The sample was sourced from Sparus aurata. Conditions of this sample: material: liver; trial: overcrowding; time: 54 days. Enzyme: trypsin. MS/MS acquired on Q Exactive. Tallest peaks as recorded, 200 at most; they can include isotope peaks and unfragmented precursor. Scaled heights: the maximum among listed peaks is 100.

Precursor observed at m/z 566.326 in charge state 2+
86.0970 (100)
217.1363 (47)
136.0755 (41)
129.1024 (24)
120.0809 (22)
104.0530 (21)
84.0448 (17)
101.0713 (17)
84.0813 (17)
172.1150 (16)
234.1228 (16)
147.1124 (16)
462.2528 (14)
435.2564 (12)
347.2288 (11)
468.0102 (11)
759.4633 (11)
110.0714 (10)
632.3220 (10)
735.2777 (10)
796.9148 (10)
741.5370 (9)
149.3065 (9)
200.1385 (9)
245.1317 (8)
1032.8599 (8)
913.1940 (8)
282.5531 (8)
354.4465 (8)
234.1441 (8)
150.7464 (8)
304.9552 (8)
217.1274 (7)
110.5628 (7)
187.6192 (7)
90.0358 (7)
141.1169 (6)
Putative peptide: MLQALLDISK (0.99)
Molecular formula: C50H90N12O15S
Theoretical neutral mass: 1130.6369 Da
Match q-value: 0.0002
Observed mass: 1130.637 Da
Order taken from the database: M1-L2, A4-L6
Assignments: 84.0448 immonium Q-NH3; 84.0813 immonium K-NH3; 86.0970 immonium L/I; 101.0713 immonium Q; 104.0530 immonium M; 129.1024 y1-H2O; 147.1124 y1; 217.1363 a2; 234.1441 y2; 245.1317 b2; 347.2288 y3; 435.2564 y8-H2O 2+; 462.2528 y4; 759.4633 y7